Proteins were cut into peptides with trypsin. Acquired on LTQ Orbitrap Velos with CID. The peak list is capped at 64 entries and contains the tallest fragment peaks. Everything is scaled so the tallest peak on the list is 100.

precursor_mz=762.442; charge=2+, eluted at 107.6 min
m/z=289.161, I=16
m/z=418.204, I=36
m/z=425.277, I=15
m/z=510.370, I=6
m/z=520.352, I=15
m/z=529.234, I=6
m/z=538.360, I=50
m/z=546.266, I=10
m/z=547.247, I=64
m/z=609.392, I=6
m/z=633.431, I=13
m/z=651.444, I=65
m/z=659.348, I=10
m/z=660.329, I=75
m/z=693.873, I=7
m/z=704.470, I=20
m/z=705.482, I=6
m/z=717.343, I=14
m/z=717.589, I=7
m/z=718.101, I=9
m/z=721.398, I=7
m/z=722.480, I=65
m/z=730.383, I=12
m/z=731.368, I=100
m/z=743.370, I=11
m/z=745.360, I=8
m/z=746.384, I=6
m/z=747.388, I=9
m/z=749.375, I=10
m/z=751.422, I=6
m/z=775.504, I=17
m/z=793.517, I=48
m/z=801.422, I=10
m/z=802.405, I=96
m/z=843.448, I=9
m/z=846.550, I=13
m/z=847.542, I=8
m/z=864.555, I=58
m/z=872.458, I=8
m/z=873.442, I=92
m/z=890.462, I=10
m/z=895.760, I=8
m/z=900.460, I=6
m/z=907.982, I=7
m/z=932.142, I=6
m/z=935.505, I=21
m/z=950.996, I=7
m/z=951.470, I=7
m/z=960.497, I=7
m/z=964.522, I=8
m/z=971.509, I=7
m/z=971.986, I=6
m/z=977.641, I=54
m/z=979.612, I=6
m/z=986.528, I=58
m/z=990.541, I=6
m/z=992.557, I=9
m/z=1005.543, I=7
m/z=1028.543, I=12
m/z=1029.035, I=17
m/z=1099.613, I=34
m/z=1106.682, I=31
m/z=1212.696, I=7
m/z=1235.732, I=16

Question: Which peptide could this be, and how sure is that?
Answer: TPLLLIAAAIEQ[Deamidated]GGR (prob. 0.98)

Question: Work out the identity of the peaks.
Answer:
289.161 y3+
418.204 y4+
425.277 b4+
520.352 b5-H2O+
529.234 y5-H2O+
538.360 b5+
547.247 y5+
633.431 b6-H2O+
651.444 b6+
660.329 y6+
704.470 b7-H2O+
722.480 b7+
731.368 y7+
775.504 b8-H2O+
793.517 b8+
802.405 y8+
846.550 b9-H2O+
864.555 b9+
873.442 y9+
977.641 b10+
986.528 y10+
1099.613 y11+
1106.682 b11+
1212.696 y12+
1235.732 b12+

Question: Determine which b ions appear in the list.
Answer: b4, b5, b6, b7, b8, b9, b10, b11 and b12.

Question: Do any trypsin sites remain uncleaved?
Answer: The peptide contains none.

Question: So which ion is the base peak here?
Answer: The peak at m/z 731.368 comes from y7+, that is, the last 7 residues (AIEQGGR), charge 1+.